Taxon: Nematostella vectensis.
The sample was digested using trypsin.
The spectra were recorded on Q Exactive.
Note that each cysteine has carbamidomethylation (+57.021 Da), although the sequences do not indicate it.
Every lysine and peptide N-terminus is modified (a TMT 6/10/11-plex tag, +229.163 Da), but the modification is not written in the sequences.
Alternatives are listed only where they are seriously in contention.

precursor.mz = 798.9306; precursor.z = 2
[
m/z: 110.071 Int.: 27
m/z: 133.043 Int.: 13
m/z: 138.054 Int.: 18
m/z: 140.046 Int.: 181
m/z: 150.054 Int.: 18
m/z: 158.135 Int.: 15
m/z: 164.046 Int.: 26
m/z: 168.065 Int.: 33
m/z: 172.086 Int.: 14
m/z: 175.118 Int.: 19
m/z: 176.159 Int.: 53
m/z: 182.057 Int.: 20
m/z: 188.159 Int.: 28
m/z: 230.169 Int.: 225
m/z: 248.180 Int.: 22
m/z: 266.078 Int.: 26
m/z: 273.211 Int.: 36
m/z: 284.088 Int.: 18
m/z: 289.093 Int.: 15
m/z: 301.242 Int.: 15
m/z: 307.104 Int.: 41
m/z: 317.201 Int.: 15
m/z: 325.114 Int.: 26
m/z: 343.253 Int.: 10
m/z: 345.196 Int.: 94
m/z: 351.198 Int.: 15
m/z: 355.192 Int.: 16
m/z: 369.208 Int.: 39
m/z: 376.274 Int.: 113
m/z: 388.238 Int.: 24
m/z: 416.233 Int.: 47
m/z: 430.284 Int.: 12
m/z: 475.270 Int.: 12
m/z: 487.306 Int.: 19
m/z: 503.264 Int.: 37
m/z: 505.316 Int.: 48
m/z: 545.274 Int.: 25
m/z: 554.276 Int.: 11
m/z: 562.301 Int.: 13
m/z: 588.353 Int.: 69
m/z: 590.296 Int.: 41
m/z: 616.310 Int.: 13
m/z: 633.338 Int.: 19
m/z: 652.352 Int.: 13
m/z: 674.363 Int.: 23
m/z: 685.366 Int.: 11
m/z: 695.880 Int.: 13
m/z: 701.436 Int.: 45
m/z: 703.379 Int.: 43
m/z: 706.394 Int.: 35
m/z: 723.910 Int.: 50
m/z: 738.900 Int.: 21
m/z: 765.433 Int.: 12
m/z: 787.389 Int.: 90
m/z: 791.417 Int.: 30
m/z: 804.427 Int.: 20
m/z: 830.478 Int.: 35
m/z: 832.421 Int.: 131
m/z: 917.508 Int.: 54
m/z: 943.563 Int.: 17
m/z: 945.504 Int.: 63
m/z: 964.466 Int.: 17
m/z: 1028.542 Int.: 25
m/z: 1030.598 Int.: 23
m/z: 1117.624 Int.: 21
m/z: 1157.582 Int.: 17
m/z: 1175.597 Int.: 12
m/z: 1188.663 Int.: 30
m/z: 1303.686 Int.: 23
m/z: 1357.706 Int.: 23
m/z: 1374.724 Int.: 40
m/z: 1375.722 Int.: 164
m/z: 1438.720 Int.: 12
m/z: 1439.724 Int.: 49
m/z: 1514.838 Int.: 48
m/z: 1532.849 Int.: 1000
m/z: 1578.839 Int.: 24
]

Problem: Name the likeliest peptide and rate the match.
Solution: DASSLEIM(ox)EK (prob. 99%)

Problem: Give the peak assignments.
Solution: 230.17 -> cleaved tag, 317.20 -> a1+, 345.20 -> b1+, 376.27 -> y1+, 388.24 -> a2+, 416.23 -> b2+, 475.27 -> a3+, 487.31 -> y2-H2O+, 503.26 -> b3+, 505.32 -> y2+, 562.30 -> a4+, 588.35 -> y3-CH4SO+, 590.30 -> b4+, 652.35 -> y3+, 685.37 -> b5-H2O+, 701.44 -> y4-CH4SO+, 703.38 -> b5+, 765.43 -> y4+, 804.43 -> a6+, 830.48 -> y5-CH4SO+, 832.42 -> b6+, 917.51 -> a7+, 943.56 -> y6-CH4SO+, 945.50 -> b7+, 1028.54 -> b8-CH4SO+, 1030.60 -> y7-CH4SO+, 1117.62 -> y8-CH4SO+, 1157.58 -> b9-CH4SO+, 1188.66 -> y9-CH4SO+

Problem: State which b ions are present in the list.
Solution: b1, b2, b3, b4, b5, b6 and b7.

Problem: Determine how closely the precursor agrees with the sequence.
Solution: Error in ppm: -1.0 (calculated m/z 798.9314).

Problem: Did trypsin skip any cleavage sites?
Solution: It has none.

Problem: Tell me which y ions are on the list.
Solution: y1, y2, y3 and y4.